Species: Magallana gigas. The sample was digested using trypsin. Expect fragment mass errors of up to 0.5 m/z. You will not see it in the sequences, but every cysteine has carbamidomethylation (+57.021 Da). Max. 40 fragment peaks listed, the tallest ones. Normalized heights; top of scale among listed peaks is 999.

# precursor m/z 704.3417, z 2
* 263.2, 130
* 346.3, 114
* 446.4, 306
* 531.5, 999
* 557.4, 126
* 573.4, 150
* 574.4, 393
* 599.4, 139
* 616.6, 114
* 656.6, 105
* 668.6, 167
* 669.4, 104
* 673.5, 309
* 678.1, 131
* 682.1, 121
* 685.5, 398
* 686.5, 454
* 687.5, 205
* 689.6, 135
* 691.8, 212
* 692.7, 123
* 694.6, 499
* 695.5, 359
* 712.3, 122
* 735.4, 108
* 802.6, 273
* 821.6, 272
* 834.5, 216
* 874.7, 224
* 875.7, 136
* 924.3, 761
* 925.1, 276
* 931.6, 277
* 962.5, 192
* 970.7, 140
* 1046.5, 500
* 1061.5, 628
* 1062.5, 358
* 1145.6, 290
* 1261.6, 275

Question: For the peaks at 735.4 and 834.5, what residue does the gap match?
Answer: The gap is 99.1, which matches valine (V), residue mass 99.1.

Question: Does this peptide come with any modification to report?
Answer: No modification to report.

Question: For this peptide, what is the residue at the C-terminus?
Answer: K = lysine.

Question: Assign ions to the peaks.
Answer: 446.4 is y3 +WIK, 574.4 is y4 +Q, 673.5 is y5 +V, 802.6 is y6 +E, 931.6 is y7 +E, 1046.5 is y8 +D, 1145.6 is y9 +V, 573.4 is y9²⁺, 263.2 is b2 +FD, 735.4 is b6, 834.5 is b7 +V, 962.5 is b8 +Q, 1261.6 is b10 +WI, 557.4 is y4-NH3

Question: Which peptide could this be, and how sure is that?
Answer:
1) FDVDEEVQWIK [99%]

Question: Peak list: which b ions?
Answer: b2, b6, b7, b8 and b10.

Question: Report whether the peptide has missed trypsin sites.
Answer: It has none.